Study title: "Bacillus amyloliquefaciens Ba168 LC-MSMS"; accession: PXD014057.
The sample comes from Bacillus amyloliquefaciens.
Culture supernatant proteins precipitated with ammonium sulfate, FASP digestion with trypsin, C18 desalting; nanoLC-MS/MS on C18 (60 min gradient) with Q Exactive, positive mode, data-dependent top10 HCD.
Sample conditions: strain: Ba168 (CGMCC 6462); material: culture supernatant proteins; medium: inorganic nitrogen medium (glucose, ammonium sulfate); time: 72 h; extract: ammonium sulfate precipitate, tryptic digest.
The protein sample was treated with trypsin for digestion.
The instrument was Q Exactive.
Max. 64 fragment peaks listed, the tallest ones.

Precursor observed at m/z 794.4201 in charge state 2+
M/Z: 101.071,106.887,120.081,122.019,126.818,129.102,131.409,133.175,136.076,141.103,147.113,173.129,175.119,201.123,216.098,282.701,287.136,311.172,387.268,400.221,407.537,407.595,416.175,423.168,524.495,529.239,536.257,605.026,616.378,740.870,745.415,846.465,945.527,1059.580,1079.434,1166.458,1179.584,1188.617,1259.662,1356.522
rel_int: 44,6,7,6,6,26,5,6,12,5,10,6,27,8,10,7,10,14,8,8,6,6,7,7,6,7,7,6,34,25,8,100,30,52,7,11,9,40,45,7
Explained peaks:
m/z 101.071: immonium Q
m/z 173.129: a2
m/z 175.119: y1
m/z 201.123: b2
m/z 216.098: internal SQ
m/z 287.136: internal SQA
m/z 311.172: b3-H2O
m/z 387.268: y3
m/z 400.221: b4
m/z 416.175: internal SQAE
m/z 616.378: y6
m/z 745.415: y7
m/z 846.465: y8
m/z 945.527: y9
m/z 1059.580: y10
m/z 1188.617: y11
m/z 1259.662: y12
Match: ISQAENVTESAAVIR - 99%
Modified residues: none
Elemental formula: C66H114N20O25
Theoretical neutral mass: 1586.8264 Da
Matched intensity: 69%
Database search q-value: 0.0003
Precursor neutral mass: 1586.826 Da
Stretches of unproven order: I1-S2, S10-A12, V13-I14